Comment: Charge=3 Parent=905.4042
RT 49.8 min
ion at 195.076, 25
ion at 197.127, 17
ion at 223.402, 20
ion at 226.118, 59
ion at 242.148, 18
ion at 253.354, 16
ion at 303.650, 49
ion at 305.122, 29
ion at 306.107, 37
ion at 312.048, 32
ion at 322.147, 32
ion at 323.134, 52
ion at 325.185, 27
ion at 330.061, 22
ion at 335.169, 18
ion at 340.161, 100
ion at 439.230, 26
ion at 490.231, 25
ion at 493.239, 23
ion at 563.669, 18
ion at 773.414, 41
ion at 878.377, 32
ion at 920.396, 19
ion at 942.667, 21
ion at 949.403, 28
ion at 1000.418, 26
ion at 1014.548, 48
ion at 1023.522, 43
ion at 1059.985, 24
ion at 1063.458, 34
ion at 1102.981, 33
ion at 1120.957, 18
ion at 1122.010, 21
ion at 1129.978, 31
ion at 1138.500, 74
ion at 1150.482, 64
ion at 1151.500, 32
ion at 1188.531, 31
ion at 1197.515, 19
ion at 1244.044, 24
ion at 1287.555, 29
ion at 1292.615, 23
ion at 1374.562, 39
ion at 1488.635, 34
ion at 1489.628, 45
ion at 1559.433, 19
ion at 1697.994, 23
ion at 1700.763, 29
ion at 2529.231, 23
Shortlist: {"NPQVASTWNEVNSHSNAQ(deam)C(cam)VSNNR": "likely, 80%", "NPQVASTWNEVNSHSNAQC(cam)VSNN(deam)R": "unlikely, 5%"}
From protein: Pericentriolar material 1 protein (PCM1, Q15154)
Position in protein: 550-573
Taxon: Homo sapiens
Neutral mass: 2713.191 Da
What each peak is, taking the likeliest candidate:
ion at 195.076, 25 b2-NH3
ion at 197.127, 17 ?
ion at 223.402, 20 ?
ion at 226.118, 59 internal-PQ
ion at 242.148, 18 ?
ion at 253.354, 16 ?
ion at 303.650, 49 ?
ion at 305.122, 29 ?
ion at 306.107, 37 ?
ion at 312.048, 32 ?
ion at 322.147, 32 b3-H2O
ion at 323.134, 52 b3-NH3
ion at 325.185, 27 internal-PQV
ion at 330.061, 22 ?
ion at 335.169, 18 ?
ion at 340.161, 100 b3
ion at 439.230, 26 b4
ion at 490.231, 25 y4
ion at 493.239, 23 b5-NH3
ion at 563.669, 18 ?
ion at 773.414, 41 ?
ion at 878.377, 32 y7
ion at 920.396, 19 ?
ion at 942.667, 21 ?
ion at 949.403, 28 y8
ion at 1000.418, 26 y17-NH3++
ion at 1014.548, 48 ?
ion at 1023.522, 43 ?
ion at 1059.985, 24 ?
ion at 1063.458, 34 y9
ion at 1102.981, 33 y19++
ion at 1120.957, 18 ?
ion at 1122.010, 21 ?
ion at 1129.978, 31 y20-NH3++
ion at 1138.500, 74 y20++
ion at 1150.482, 64 y10
ion at 1151.500, 32 ?
ion at 1188.531, 31 ?
ion at 1197.515, 19 ?
ion at 1244.044, 24 ?
ion at 1287.555, 29 y11
ion at 1292.615, 23 ?
ion at 1374.562, 39 y12
ion at 1488.635, 34 y13
ion at 1489.628, 45 y13 M+1
ion at 1559.433, 19 ?
ion at 1697.994, 23 ?
ion at 1700.763, 29 ?
ion at 2529.231, 23 ?

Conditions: Species in the dataset: Caenorhabditis elegans and Homo sapiens. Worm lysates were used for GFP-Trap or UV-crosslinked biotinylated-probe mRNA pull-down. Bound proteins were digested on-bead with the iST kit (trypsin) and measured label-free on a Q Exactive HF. Proteins were cut into peptides with trypsin. Fragmentation by HCD; spectra measured on Q Exactive HF.